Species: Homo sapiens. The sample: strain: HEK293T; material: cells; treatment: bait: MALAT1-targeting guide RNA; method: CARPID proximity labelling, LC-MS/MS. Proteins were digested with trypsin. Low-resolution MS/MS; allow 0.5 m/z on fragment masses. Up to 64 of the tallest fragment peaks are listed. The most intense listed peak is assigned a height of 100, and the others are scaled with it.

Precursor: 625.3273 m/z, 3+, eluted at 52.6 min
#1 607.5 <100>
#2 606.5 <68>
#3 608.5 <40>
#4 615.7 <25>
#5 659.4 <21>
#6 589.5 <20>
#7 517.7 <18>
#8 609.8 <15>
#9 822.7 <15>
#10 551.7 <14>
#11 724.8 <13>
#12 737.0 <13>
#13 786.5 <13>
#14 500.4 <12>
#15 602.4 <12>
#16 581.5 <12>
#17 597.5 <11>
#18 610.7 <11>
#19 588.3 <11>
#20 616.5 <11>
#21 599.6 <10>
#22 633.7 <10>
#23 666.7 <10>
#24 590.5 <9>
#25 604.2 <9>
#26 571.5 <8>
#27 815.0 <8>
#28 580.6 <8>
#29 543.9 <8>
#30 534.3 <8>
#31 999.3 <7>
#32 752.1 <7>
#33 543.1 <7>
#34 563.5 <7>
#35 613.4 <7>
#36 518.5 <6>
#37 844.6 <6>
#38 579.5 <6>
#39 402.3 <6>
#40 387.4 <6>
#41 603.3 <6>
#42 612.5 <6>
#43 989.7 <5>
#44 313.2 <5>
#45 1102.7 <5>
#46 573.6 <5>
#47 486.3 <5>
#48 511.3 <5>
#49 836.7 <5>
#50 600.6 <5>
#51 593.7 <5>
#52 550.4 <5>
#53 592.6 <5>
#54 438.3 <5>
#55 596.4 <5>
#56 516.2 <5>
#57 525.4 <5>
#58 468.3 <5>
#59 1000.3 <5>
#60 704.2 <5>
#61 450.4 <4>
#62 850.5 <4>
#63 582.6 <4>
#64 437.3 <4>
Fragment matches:
402.3,y(4)
602.4,y(6)
659.4,y(7)
534.3,b(5)
989.7,b(10)
1102.7,b(11)
551.7,b(11) 2+
737.0,b(15) 2+
786.5,b(16) 2+
815.0,b(17) 2+
850.5,b(18) 2+
516.2,b(5)-H2O
599.6,b(12)-H2O 2+
603.3,y(6) M+1
Possible identities:
- M[+15.9949]SQ[+0.9840]VAPSLSALIGEAVGAR - fairly high, 85%
Mods: oxidation on M1 and deamidation on Q3; Molecular formula: C79H136N22O28S; Calculated mass: 1872.9615 Da; Error: -0.8 ppm; Matched intensity: 18%; Bonds covered: 9 of 18; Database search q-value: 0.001; Taxon: Homo sapiens; Stretches of unproven order: M1-A5, P6-A10, E14-A15